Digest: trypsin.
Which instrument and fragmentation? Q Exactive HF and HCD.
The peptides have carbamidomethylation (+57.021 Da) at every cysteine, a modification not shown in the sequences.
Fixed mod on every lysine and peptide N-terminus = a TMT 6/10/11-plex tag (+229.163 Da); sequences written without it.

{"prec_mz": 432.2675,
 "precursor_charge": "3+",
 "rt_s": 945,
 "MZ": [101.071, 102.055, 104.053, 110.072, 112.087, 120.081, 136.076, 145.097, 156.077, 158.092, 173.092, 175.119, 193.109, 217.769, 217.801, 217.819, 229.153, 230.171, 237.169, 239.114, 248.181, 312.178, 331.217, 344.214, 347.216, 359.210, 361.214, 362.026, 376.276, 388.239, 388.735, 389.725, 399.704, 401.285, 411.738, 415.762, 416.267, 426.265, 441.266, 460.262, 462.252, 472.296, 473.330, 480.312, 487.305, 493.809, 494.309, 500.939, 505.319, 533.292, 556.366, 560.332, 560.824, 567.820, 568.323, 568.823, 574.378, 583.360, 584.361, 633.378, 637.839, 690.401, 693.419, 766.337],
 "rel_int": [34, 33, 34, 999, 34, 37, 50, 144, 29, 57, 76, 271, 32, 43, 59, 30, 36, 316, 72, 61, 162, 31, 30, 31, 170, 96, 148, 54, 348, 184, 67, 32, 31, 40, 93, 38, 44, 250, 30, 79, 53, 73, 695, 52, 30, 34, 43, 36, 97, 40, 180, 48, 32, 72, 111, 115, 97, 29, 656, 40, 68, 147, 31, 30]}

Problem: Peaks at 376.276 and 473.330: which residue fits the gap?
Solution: The gap equals 97.054 and corresponds to proline (P), which has a residue mass of 97.053.

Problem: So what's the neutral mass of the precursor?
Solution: (m/z − 1.00728) × 3 = 1293.781 Da.

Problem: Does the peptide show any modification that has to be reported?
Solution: No modification to report.

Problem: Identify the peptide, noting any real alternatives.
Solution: GTPVHTPK - very strong, 98%

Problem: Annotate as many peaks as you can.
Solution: imm(H) 110.072 | cleaved tag 230.171 | y2²⁺ 237.169 | internal HT 239.114 | y4-H2O²⁺ 347.216 | b5²⁺ 361.214 | y1 376.276 | b2 388.239 | b6²⁺ 411.738 | precursor-H2O³⁺ 426.265 | b7²⁺ 460.262 | y2 473.330 | y3-H2O 556.366 | y3 574.378 | b4 584.361 | y4-H2O 693.419

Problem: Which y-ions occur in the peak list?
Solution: y1, y2 and y3.

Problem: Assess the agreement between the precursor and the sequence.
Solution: The theoretical m/z is 432.2676, which gives an error of -0.3 ppm.